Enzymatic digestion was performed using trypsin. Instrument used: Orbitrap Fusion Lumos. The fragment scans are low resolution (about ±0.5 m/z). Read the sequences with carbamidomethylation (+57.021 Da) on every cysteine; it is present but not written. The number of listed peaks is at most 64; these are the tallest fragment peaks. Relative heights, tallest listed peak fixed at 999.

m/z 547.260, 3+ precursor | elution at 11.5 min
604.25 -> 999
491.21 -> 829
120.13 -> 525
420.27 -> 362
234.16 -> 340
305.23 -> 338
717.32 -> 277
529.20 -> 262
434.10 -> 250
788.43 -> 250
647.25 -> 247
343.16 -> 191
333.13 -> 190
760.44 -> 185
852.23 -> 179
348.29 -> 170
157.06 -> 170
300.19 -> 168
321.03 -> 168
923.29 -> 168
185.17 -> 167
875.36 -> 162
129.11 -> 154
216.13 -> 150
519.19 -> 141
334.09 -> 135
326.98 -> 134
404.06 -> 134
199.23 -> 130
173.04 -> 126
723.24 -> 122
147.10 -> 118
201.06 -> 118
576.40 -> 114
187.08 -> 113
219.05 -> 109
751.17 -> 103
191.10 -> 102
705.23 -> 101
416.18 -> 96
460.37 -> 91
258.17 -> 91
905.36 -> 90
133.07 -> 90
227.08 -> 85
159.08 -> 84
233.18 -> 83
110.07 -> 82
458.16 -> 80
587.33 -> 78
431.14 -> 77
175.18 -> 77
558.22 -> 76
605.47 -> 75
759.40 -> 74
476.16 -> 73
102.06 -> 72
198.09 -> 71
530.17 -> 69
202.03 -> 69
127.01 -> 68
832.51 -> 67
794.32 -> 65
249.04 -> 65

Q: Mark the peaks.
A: {"y1 +K": 147.10, "y2 +S": 234.16, "y3 +A": 305.23, "y4 +D": 420.27, "y5 +A": 491.21, "y6 +L": 604.25, "y7 +L": 717.32, "y8 +A": 788.43, "b2 +GD": 173.04, "b3 +C": 333.13, "b6 +KDF": 723.24, "b7 +E": 852.23, "b8 +A": 923.29, "b9²⁺ +L": 519.19, "y1-H2O": 129.11, "y2-H2O": 216.13, "y6-NH3": 587.33, "b5-H2O": 558.22, "b6-H2O": 705.23, "b8-H2O": 905.36, "F immonium": 120.13}

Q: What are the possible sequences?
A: {"GDCKDFEALLADASK": "99%"}